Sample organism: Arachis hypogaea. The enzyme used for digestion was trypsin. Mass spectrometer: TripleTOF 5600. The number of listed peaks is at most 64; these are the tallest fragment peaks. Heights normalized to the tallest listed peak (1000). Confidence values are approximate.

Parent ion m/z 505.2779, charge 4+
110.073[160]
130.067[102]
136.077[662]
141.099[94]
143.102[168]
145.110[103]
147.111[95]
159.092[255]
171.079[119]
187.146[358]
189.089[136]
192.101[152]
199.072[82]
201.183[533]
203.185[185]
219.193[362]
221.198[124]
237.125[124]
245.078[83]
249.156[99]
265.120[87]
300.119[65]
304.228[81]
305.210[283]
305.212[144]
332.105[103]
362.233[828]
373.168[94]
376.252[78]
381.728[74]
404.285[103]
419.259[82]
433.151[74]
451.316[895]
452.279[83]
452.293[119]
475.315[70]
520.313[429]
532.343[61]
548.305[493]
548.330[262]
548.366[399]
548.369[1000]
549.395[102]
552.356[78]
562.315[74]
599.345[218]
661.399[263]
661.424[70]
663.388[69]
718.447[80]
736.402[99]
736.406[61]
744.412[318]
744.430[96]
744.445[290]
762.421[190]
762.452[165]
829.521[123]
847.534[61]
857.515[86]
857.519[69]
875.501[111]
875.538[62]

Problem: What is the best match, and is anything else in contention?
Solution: (itraq8)-GWLTIYTSEDPK(itraq8) (secure)

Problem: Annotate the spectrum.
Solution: 136.08 (immonium Y) | 159.09 (immonium W) | 245.08 (int(ED)) | 265.12 (int(YT)) | 305.21 (intact tag) | 332.11 (int(SED)) | 362.23 (b1) | 433.15 (int(TSED)) | 451.32 (y1) | 520.31 (a2) | 548.31 (b2) | 548.37 (y2) | 661.40 (b3) | 663.39 (y3) | 744.43 (b4-H2O) | 762.45 (b4) | 847.53 (a5) | 857.52 (b5-H2O) | 875.54 (b5)

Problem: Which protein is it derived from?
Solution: Phospholipase A1 (Ahy_B03g066632, A0A445A4R0), residues 195 to 206; the same sequence is also encoded elsewhere (other genes: 1).